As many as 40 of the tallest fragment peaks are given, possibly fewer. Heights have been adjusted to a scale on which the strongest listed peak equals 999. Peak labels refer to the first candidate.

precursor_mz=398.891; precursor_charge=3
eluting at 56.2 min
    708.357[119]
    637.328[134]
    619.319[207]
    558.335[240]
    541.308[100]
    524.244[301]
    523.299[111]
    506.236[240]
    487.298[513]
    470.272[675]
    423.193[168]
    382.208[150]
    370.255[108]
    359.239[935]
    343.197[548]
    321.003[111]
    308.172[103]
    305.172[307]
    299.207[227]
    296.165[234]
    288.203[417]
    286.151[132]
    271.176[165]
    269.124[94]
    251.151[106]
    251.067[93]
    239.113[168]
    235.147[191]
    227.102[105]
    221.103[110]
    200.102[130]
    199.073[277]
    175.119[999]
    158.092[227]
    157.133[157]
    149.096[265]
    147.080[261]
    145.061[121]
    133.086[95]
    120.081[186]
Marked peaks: a2 145.061; y1-NH3 158.092; y1 175.119; int(AQ) 200.102; int(HT-H2O) 221.103; int(HT) 239.113; int(LH) 251.151; y2-NH3 271.176; y2 288.203; int(GLH) 308.172; y3 359.239; b4 423.193; y4-NH3 470.272; y4 487.298; b5-H2O 506.236; b5 524.244; y5-NH3 541.308; y5 558.335; b6-H2O 619.319; b6 637.328
Best candidate: DGLHTLAQALR
Reliability: 99%
PTMs: none
Formula: C51H87N17O16
Backbone bonds with an ion: 7 of 10
Organism: Salpingoeca rosetta
Order not fixed by the main ion series: D1-H4

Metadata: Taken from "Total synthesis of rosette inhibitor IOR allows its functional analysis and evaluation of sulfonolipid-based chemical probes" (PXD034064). The study examines the function and protein binding partners of the bacterial sulfonolipid IOR-1A, an inhibitor of rosette formation in the choanoflagellate Salpingoeca rosetta. Synthetic photoaffinity IOR probes were applied to live cells or lysates of S. rosetta and of the bacteria Algoriphagus machipongonensis and Echinicola pacifica. After UV crosslinking, probe-bound proteins were enriched and identified by chemical proteomics. The sample was digested using trypsin.